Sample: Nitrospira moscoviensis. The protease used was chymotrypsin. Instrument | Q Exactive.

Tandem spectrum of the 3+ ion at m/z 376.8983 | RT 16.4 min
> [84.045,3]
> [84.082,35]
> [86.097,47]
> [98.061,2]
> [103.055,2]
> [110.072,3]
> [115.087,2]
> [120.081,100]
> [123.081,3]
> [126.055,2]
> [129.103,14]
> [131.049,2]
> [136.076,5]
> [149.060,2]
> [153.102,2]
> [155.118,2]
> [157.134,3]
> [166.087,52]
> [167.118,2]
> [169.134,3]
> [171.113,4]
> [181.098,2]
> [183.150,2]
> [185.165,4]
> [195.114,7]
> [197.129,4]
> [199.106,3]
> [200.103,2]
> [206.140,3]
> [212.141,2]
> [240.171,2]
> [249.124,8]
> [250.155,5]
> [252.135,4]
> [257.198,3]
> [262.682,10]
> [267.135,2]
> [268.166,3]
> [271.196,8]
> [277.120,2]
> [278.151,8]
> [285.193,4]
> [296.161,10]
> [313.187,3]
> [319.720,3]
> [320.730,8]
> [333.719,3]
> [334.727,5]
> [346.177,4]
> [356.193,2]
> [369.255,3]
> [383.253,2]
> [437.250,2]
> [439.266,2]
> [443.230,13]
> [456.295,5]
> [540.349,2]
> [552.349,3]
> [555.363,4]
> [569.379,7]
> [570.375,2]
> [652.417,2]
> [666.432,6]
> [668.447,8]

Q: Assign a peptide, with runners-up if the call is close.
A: KKAGAIVPPTF (99%)

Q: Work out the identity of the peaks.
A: 120.081 is immonium F | 166.087 is y1 | 86.097 is immonium L/I | 84.082 is immonium K-NH3 | 129.103 is b2^2 | 443.230 is y4-H2O | 296.161 is internal PPT | 278.151 is internal PPT-H2O | 668.447 is b7 | 249.124 is y2-H2O | 195.114 is internal PP | 569.379 is b6 | 334.727 is b7^2 | 456.295 is b5 | 197.129 is internal VP | 171.113 is internal PT-CO | 346.177 is y3-H2O | 285.193 is b6^2 | 199.106 is internal PT | 552.349 is b6-NH3 | 313.187 is internal AGAI | 169.134 is internal VP-CO | 257.198 is b2 | 240.171 is b2-NH3 | 200.103 is internal AGA | 181.098 is internal PT-H2O | 439.266 is b5-NH3 | 267.135 is y2 | 383.253 is b8^2 | 167.118 is internal PP-CO

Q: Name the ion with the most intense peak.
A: That's immonium F at m/z 120.081, in other words the immonium ion of phenylalanine.

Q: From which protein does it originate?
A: ATP citrate lyase, alpha subunit (aclA, A0A0K2G940), residues 294 to 304.